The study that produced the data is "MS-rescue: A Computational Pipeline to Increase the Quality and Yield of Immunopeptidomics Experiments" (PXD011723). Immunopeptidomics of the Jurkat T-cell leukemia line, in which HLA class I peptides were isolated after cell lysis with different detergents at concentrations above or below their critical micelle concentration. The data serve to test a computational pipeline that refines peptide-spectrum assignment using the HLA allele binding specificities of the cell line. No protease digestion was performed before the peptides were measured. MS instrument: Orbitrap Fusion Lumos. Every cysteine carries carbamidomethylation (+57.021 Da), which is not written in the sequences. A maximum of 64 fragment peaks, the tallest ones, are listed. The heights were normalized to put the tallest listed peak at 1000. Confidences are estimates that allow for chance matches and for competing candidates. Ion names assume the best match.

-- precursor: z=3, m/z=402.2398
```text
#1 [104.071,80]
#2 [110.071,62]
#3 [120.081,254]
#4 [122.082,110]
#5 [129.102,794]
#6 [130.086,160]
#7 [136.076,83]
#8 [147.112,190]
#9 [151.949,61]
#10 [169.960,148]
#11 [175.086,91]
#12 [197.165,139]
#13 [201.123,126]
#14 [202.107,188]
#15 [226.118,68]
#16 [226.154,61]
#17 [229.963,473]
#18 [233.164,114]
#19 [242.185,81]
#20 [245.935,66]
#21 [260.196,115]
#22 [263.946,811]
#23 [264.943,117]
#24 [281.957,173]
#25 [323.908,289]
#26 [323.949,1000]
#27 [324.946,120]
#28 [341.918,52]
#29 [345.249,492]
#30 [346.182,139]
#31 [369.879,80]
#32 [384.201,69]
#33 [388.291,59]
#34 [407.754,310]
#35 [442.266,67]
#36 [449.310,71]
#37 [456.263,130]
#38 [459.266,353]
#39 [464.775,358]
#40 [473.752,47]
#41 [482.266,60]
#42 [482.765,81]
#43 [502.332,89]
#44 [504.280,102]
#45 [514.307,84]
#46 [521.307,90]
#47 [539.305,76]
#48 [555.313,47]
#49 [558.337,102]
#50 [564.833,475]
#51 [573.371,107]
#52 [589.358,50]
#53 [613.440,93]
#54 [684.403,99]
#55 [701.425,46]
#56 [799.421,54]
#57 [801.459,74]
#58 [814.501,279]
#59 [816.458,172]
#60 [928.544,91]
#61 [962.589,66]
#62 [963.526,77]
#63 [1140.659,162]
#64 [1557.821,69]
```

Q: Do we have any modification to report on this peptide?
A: No modification to report.

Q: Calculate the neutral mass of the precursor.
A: With 1.00728 as the proton mass, (m/z − 1.00728) × 3 = 1203.698 Da.

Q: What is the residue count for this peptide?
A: It has 10 residues.

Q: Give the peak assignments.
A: 129.10 y1-H2O, 120.08 imm F, 147.11 y1, 816.46 y7, 130.09 y1-NH3, 260.20 y2, 573.37 y5, 504.28 b4, 684.40 y6-NH3, 502.33 y4, 242.19 b2, 963.53 y8, 482.27 y8++, 388.29 y3, 473.75 y8-NH3++, 701.43 y6

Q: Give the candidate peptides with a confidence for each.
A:
* KLFDQANKLK (prob. 99%)